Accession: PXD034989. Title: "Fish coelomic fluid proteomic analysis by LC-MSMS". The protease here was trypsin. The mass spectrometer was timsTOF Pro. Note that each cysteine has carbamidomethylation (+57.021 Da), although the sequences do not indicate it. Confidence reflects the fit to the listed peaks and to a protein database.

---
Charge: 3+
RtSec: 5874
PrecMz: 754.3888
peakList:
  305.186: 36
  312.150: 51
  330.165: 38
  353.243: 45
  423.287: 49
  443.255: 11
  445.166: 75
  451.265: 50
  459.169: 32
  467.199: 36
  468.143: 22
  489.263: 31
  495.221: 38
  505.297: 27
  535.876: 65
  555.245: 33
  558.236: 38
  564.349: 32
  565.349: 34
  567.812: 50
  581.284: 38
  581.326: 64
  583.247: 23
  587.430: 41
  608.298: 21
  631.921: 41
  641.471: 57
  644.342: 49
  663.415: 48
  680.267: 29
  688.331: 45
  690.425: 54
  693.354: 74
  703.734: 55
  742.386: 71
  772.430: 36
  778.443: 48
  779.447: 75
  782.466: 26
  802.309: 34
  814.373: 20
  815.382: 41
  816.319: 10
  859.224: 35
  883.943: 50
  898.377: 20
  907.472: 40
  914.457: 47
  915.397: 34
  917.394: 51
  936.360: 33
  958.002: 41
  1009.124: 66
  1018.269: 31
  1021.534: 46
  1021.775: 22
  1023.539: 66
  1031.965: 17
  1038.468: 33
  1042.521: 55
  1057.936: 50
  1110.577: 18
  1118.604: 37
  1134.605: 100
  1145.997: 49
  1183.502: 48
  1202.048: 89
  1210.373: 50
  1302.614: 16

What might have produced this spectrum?
VDDDILDEIVINEDVIYLR (confidence 0.99)

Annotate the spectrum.
1134.605 y9 | 451.265 y3 | 567.812 y9^2 | 663.415 y5 | 778.443 y6 | 1021.534 y8 | 958.002 y16-NH3^2 | 907.472 y7 | 558.236 b5 | 915.397 b8 | 564.349 y4

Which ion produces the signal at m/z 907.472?
Identity of m/z 907.472: y7 - the last 7 residues (EDVIYLR), charge 1+.

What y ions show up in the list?
y3, y4, y5, y6, y7, y8 and y9.